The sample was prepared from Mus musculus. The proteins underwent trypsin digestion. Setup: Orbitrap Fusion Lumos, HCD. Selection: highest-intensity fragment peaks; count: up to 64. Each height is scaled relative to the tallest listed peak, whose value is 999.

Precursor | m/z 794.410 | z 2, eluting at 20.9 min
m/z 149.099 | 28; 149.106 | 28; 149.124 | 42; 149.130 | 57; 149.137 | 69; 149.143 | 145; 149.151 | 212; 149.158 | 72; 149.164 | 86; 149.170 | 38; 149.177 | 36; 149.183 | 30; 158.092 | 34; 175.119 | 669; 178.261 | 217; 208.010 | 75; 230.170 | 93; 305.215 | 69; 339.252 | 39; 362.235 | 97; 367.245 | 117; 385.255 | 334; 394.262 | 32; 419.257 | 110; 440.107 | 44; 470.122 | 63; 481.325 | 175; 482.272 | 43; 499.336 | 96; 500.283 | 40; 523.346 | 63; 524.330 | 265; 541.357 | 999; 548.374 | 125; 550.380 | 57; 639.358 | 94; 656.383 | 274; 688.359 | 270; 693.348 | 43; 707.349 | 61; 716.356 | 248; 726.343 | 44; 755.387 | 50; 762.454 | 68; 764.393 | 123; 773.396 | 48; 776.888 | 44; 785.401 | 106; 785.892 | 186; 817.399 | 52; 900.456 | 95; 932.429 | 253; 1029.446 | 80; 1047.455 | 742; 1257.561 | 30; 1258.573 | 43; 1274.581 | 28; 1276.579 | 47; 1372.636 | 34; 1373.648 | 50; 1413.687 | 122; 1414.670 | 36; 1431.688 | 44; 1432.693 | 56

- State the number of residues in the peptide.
  12 residues long.

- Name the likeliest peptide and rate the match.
  (tmtpro)-GGPGDEDDPLRR
Posterior probability: 0.99
Alternative assignments: n/a

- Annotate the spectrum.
  175.119 y_1, 541.357 y_4, 656.383 y_5, 900.456 y_7, 362.235 b_1, 419.257 b_2, 688.359 b_5, 817.399 b_6, 932.429 b_7, 1047.455 b_8, 1413.687 b_11, 707.349 b_11(2+), 158.092 y_1-NH3, 523.346 y_4-H2O, 524.330 y_4-NH3, 639.358 y_5-NH3, 1029.446 b_8-H2O, 785.401 parent-H2O(2+), 785.892 parent-NH3(2+), 367.245 int. PLR, 482.272 int. DPLR, 305.215 tag ion

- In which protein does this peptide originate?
  Band 3 anion transport protein (Slc4a1, P04919), residues 382 to 393.